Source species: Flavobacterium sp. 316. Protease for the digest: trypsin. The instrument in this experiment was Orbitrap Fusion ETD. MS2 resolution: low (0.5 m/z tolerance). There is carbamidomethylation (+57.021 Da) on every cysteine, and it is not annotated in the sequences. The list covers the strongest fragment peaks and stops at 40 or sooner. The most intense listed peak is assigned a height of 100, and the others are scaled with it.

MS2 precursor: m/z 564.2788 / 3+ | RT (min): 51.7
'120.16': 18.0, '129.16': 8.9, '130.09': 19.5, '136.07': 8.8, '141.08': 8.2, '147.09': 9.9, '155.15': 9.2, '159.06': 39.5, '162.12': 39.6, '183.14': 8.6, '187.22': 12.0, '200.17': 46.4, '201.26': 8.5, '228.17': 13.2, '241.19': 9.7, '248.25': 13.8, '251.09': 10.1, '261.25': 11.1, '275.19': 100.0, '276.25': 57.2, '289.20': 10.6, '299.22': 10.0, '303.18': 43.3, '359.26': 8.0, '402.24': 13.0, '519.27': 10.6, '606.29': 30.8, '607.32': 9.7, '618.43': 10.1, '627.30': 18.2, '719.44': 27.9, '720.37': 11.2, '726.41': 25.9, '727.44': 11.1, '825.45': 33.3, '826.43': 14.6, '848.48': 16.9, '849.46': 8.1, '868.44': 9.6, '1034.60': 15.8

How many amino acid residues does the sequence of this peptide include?
Residue count: 15.

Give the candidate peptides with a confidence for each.
NLAGGMIWELSQDTR
Match confidence: almost certain, 99%

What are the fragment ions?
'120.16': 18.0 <n/a>, '129.16': 8.9 <n/a>, '130.09': 19.5 <n/a>, '136.07': 8.8 <n/a>, '141.08': 8.2 <n/a>, '147.09': 9.9 <n/a>, '155.15': 9.2 <n/a>, '159.06': 39.5 <imm(W)>, '162.12': 39.6 <n/a>, '183.14': 8.6 <n/a>, '187.22': 12.0 <n/a>, '200.17': 46.4 <a2>, '201.26': 8.5 <n/a>, '228.17': 13.2 <b2>, '241.19': 9.7 <n/a>, '248.25': 13.8 <n/a>, '251.09': 10.1 <n/a>, '261.25': 11.1 <n/a>, '275.19': 100.0 <n/a>, '276.25': 57.2 <y2>, '289.20': 10.6 <n/a>, '299.22': 10.0 <b3>, '303.18': 43.3 <n/a>, '359.26': 8.0 <n/a>, '402.24': 13.0 <n/a>, '519.27': 10.6 <y4>, '606.29': 30.8 <y5>, '607.32': 9.7 <y5 iso1>, '618.43': 10.1 <n/a>, '627.30': 18.2 <n/a>, '719.44': 27.9 <y6>, '720.37': 11.2 <y6 iso1>, '726.41': 25.9 <n/a>, '727.44': 11.1 <n/a>, '825.45': 33.3 <b8-H2O>, '826.43': 14.6 <b8-H2O iso1>, '848.48': 16.9 <y7>, '849.46': 8.1 <y7 iso1>, '868.44': 9.6 <n/a>, '1034.60': 15.8 <y8>